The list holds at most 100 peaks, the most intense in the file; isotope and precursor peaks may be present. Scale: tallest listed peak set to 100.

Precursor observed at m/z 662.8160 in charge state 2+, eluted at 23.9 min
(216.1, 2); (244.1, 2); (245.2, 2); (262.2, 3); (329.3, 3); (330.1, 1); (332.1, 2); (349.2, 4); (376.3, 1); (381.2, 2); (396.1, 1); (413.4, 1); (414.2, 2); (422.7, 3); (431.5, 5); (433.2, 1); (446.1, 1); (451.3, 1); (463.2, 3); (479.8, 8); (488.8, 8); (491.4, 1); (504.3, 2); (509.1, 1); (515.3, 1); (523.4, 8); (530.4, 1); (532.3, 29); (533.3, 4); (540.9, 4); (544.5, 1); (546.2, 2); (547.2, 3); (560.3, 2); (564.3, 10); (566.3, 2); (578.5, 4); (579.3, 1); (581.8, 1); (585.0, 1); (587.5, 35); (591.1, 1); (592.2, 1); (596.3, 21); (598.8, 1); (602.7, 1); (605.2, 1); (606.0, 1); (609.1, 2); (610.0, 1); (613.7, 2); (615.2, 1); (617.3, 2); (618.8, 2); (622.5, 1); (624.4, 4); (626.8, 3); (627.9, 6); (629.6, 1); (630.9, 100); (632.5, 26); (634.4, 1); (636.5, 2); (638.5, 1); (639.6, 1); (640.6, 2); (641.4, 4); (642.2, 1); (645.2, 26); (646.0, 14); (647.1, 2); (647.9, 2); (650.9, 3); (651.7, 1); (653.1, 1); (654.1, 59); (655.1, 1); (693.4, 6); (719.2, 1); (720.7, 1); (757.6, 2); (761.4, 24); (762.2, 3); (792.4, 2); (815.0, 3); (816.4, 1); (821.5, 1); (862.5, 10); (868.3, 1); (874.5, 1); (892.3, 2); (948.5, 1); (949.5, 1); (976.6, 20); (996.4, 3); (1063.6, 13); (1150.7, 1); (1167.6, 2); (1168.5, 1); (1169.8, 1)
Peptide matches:
1. [TMT6plex]-VGM[Oxidation]VETNSQD | 99%
PTMs: a TMT 6/10/11-plex tag on the N-terminus and oxidation on M3
Chemical formula: C50[13C]4H90N13[15N]O22S
Precursor mass error: -0.4 ppm
Explained intensity: 34%
Backbone bonds with an ion: 7 of 9
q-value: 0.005
Taxon: Homo sapiens
Observed mass: 1323.617 Da
Peak annotations: 654.1 [prec-H2O++], 632.5 [b4], 761.4 [b5], 976.6 [b7], 1063.6 [b8], 862.5 [b6], 564.3 [y5], 693.4 [y6], 349.2 [y3], 533.3 [b3], 262.2 [y2], 463.2 [y4], 329.3 [b1], 547.2 [y5-NH3], 996.4 [y9], 546.2 [y5-H2O], 792.4 [y7]

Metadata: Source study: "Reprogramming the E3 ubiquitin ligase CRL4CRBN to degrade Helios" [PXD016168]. This one is from Homo sapiens. The sample: run type: fraction series; strain: Jurkat; material: cells; health: T-cell acute lymphoblastic leukemia cell line; time: 4 hours; tmt channels: vehicle (DMSO) x3, ALV1 1 µM, ALV2 1 µM; fraction: 15. Digested with trypsin. Precursors were fragmented using CID; instrument: Orbitrap Fusion Lumos. Low-resolution MS/MS; allow 0.5 m/z on fragment masses.